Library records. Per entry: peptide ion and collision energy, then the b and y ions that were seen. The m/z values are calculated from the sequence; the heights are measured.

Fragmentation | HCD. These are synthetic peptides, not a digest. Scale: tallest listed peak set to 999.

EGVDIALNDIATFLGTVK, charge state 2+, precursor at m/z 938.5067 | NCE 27
147.113 <60> [y(1)]  187.071 <80> [b(2)]
286.140 <140> [b(3)]  401.167 <310> [b(4)]
404.250 <250> [y(4)]  514.251 <200> [b(5)]
517.334 <70> [y(5)]  585.288 <220> [b(6)]
664.403 <80> [y(6)]  698.372 <60> [b(7)]
765.451 <260> [y(7)]  836.488 <440> [y(8)]
949.572 <190> [y(9)]  1064.599 <290> [y(10)]
1178.642 <909> [y(11)]  1291.726 <699> [y(12)]
1362.763 <999> [y(13)]  1475.847 <70> [y(14)]
1590.874 <150> [y(15)]

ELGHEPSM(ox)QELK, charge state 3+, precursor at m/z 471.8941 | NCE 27
147.113 <701> [y(1)]  243.134 <85> [b(2)]
259.153 <64> [y(4)++]  260.197 <765> [y(2)]
300.155 <170> [b(3)]  332.670 <191> [y(5)++]
376.186 <64> [y(6)++]  389.239 <298> [y(3)]
424.713 <170> [y(7)++]  437.214 <85> [b(4)]
517.298 <999> [y(4)]  557.763 <42> [y(9)++]
566.257 <42> [b(5)]  586.274 <510> [y(10)++]
642.816 <85> [y(11)++]  664.333 <829> [y(5)]
751.365 <255> [y(6)]  848.418 <298> [y(7)]
977.461 <85> [y(8)]

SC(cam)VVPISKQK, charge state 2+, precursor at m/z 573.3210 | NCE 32
147.113 <20> [y(1)]  248.070 <529> [b(2)]
275.171 <30> [y(2)]  347.138 <649> [b(3)]
350.721 <50> [y(6)++]  403.266 <40> [y(3)]
446.207 <80> [b(4)]  490.298 <100> [y(4)]
529.805 <20> [y(9)++]  603.382 <30> [y(5)]
700.435 <999> [y(6)]  799.504 <260> [y(7)]
898.572 <160> [y(8)]

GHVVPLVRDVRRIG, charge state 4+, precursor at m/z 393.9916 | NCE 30
195.088 <230> [b(2)]  294.156 <90> [b(3)]
300.701 <999> [y(5)++]  393.224 <30> [b(4)]
394.247 <90> [y(10)+++]  427.270 <30> [y(11)+++]
460.293 <50> [y(12)+++]  487.283 <50> [b(9)++]
590.867 <140> [y(10)++]

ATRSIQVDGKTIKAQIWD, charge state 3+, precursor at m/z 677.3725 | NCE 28
134.045 <272> [y(1)]  173.092 <182> [b(2)]
320.124 <545> [y(2)]  329.193 <182> [b(3)]
529.309 <182> [b(5)]  579.317 <182> [b(11)++]
580.327 <363> [y(10)++]  635.859 <182> [b(12)++]
657.368 <272> [b(6)]  699.907 <182> [b(13)++]
735.425 <182> [b(14)++]  756.436 <272> [b(7)]
760.399 <91> [y(6)]  799.455 <454> [b(15)++]
855.997 <999> [b(16)++]  871.463 <545> [b(8)]
928.485 <182> [b(9)]  974.531 <182> [y(8)]

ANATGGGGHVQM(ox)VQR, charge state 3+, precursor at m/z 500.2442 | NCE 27
175.119 <20> [y(1)]  186.087 <330> [b(2)]
257.124 <110> [b(3)]  303.178 <20> [y(2)]
358.172 <30> [b(4)]  457.237 <30> [y(7)++]
485.748 <20> [y(8)++]  514.259 <50> [y(9)++]
542.769 <140> [y(10)++]  549.281 <30> [y(4)]
571.280 <999> [y(11)++]  621.804 <699> [y(12)++]
657.323 <609> [y(13)++]  677.340 <70> [y(5)]
714.344 <40> [y(14)++]  776.408 <40> [y(6)]

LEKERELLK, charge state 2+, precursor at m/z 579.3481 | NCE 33
147.113 <909> [y(1)]  243.134 <230> [b(2)]
260.197 <360> [y(2)]  371.229 <140> [b(3)]
373.281 <80> [y(3)]  393.211 <90> [b(6)++]
449.753 <250> [b(7)++]  458.285 <629> [y(7)++]
506.295 <240> [b(8)++]  522.806 <470> [y(8)++]
656.373 <150> [b(5)]  658.425 <170> [y(5)]
785.415 <400> [b(6)]  787.467 <470> [y(6)]
898.499 <859> [b(7)]  915.562 <919> [y(7)]
1011.583 <999> [b(8)]  1044.605 <300> [y(8)]